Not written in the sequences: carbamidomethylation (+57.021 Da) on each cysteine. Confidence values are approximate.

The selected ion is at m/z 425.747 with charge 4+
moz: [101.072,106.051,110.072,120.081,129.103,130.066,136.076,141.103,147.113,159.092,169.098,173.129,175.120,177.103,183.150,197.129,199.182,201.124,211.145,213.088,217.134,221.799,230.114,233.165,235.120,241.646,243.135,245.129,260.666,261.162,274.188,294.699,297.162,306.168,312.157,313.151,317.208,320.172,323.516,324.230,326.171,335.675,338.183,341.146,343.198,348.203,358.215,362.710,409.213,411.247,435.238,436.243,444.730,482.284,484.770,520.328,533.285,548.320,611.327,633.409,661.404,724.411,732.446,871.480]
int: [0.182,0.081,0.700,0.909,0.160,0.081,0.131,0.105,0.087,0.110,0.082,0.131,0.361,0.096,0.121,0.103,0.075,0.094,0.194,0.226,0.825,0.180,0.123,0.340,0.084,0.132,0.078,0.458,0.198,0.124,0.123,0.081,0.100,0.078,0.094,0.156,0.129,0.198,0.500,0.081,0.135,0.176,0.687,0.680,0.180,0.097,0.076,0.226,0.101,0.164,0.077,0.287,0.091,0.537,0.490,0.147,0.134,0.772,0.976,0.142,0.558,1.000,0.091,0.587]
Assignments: y6 at 724.41 | y5 at 611.33 | F immonium at 120.08 | internal PF-CO at 217.13 | b5 at 548.32 | H immonium at 110.07 | b3 at 338.18 | y7 at 871.48 | b6 at 661.40 | y4 at 482.28 | y8³⁺ at 323.52 | y8²⁺ at 484.77 | internal PF at 245.13 | y1 at 175.12 | internal FL-CO at 233.17 | y7²⁺ at 436.24 | y6²⁺ at 362.71 | b3-H2O at 320.17 | internal PL at 211.15 | y3 at 411.25 | a5 at 520.33 | a6 at 633.41 | y4²⁺ at 241.65 | a2 at 173.13 | internal FL at 261.16 | y2 at 274.19 | internal PL-CO at 183.15 | internal AP-CO at 141.10 | y5-H2O²⁺ at 297.16 | internal LHP at 348.20 | b2 at 201.12 | b7 at 732.45 | internal HP at 235.12 | internal AP at 169.10 | internal PLL at 324.23 | internal LE at 243.14 | y5²⁺ at 306.17 | b4 at 435.24 | internal PFL at 358.22
Interpretation: SLHPLLAPFLEAHVR
Assignment confidence: 99%
Lower-ranked matches: none found
Mods: none
Chemical formula: C80H126N22O19
Theoretical neutral mass: 1698.9570 Da
Intensity explained: 77%
Protein match: Sorting nexin-21 (SNX21, Q969T3)
Residues: 317-331

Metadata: The biological source of the sample is Homo sapiens. Sample conditions: material: bladder tissue; method: LC-MS/MS, Q Exactive HF. The proteins had been digested by trypsin. Fragmented by HCD.